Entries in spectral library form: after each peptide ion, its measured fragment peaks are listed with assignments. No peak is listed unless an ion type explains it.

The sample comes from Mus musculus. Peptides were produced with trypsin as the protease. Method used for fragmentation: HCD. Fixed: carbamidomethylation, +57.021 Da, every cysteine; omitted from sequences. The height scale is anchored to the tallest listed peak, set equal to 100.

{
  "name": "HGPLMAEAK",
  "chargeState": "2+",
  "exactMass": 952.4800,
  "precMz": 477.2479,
  "peakList": [[102.055, 10, "imm(E)"], [104.053, 5, "imm(M)"], [110.072, 100, "imm(H)"], [127.087, 6, "internal GP-CO"], [129.102, 45, "y1-H2O"], [130.086, 22, "y1-NH3"], [147.113, 28, "y1"], [155.081, 7, "internal GP"], [167.093, 18, "a2"], [173.092, 3, "internal AE-CO"], [183.149, 4, "internal PL-CO"], [195.088, 60, "b2"], [200.139, 7, "y2-H2O"], [201.087, 4, "internal AE"], [201.123, 4, "y2-NH3"], [211.144, 6, "internal PL"], [218.150, 38, "y2"], [268.166, 4, "internal GPL"], [329.181, 8, "y3-H2O"], [332.127, 3, "internal MAE"], [342.185, 5, "internal PLM"], [347.192, 4, "y3"], [377.229, 3, "a4"], [405.224, 7, "b4"], [413.222, 6, "internal PLMA"], [418.229, 8, "y4"], [468.243, 4, "prec-H2O 2+"], [536.264, 13, "b5"], [542.264, 6, "internal PLMAE"], [549.270, 9, "y5"], [579.309, 3, "a6"], [607.302, 14, "b6"], [613.300, 3, "internal PLMAEA"], [662.353, 3, "y6"], [708.348, 5, "a7"], [718.332, 3, "b7-H2O"], [736.345, 19, "b7"], [759.407, 19, "y7"], [779.387, 3, "a8"], [807.378, 5, "b8"], [816.427, 24, "y8"]]
}
Chance of being right: 0.99